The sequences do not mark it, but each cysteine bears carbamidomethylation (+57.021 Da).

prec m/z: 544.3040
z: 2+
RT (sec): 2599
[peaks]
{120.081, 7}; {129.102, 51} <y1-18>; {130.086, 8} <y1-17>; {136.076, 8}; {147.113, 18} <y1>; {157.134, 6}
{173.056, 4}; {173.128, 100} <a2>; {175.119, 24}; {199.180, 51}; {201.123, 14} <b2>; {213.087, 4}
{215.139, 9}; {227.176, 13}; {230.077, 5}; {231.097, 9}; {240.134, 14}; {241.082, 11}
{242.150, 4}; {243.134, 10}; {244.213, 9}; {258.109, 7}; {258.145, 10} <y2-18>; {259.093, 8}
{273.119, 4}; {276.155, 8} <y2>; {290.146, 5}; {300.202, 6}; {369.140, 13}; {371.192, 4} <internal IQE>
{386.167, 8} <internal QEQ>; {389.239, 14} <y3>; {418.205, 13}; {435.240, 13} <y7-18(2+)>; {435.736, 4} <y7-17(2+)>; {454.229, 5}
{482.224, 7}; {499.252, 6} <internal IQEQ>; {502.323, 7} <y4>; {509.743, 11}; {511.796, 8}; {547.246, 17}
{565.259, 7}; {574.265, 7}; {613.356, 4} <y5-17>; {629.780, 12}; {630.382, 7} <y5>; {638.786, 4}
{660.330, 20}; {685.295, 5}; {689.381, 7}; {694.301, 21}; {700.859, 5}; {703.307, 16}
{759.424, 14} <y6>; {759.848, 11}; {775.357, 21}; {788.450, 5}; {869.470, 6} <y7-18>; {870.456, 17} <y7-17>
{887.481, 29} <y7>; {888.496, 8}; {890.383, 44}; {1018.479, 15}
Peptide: SIQEQIIEK
P(correct): 99%
Close rivals: nothing close
Error: +1.2 ppm; Intensity explained: 41%; Bond coverage: 7 of 8; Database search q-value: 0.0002; Protein: Uncharacterized protein (EHI_010010, C4M0R5); Order taken from the database: S1-I2
Probable second peptide in the scan: LLEEEKDDLEQDR (3+), giving 175.119 y1; 227.176 b2; 290.146 y2; 418.205 y3; 547.246 y4; 660.330 y5; 775.357 y6; 890.383 y7; 1018.479 y8

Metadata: The origin of the sample is Entamoeba histolytica HM-1:IMSS. DSP crosslinking, anti-HA agarose immunoprecipitation, HA-peptide elution; SP3 cleanup, reduction/alkylation, on-bead trypsin digestion; nanoLC C18 reverse-phase, Orbitrap Fusion Lumos DDA with HCD; Mascot/Scaffold search. The sample: strain: HM-1:IMSS; material: trophozoites; genotype: HA-EhRacM overexpression; treatment: DSP crosslinking; medium: BIS medium; extract: anti-HA co-immunoprecipitation eluate. The digestion used trypsin. Mass spectrometer used: Orbitrap Fusion Lumos.